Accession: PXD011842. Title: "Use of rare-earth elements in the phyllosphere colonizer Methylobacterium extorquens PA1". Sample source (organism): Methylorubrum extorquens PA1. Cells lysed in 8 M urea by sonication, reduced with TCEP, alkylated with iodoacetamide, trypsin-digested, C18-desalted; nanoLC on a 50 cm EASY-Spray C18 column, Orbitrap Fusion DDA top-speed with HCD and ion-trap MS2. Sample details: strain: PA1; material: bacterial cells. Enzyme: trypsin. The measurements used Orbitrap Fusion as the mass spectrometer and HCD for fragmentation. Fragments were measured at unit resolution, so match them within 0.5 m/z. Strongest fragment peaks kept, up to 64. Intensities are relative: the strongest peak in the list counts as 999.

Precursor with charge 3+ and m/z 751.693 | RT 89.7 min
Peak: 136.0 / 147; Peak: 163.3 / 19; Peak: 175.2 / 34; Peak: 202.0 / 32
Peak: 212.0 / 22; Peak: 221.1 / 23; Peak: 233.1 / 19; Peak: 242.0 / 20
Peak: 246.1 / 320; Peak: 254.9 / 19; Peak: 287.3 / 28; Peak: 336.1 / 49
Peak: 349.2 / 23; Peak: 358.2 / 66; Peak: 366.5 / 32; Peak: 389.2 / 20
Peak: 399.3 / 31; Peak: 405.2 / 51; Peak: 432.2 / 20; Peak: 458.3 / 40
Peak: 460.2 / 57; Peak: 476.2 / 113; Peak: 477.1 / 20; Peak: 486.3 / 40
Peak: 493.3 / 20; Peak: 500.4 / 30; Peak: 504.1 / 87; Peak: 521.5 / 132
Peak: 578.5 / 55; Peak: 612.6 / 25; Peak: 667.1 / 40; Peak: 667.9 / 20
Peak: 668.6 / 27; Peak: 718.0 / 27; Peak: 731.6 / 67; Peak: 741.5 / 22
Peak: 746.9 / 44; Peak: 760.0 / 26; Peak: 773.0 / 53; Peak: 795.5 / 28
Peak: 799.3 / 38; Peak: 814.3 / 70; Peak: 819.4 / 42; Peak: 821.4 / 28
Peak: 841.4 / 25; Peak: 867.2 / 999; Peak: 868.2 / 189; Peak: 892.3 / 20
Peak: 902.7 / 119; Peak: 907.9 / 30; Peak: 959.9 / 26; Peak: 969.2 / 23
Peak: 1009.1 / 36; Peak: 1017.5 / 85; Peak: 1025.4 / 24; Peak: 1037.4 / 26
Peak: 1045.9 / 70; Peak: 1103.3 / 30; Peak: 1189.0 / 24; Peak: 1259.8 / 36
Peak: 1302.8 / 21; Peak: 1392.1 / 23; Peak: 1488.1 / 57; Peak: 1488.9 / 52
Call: YGDNAPMAVIEFVDRDVDAR [firm, 99%]
PTMs: none | Elemental formula: C97H149N27O33S | Share of listed intensity explained: 45% | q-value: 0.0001 | Protein: Large ribosomal subunit protein bL17 (rplQ, A9W4R4) | Residues: 104-123 | Protein's organism: Methylorubrum extorquens | Stretches of unproven order: Y1-G2, P6-D16, V17-D18
Annotated peaks:
mz,ion
867.2,y15^2
246.1,y2
136.0,imm Y
902.7,y16^2
504.1,b5-NH3
460.2,y4
336.1,b3
175.2,y1
221.1,b2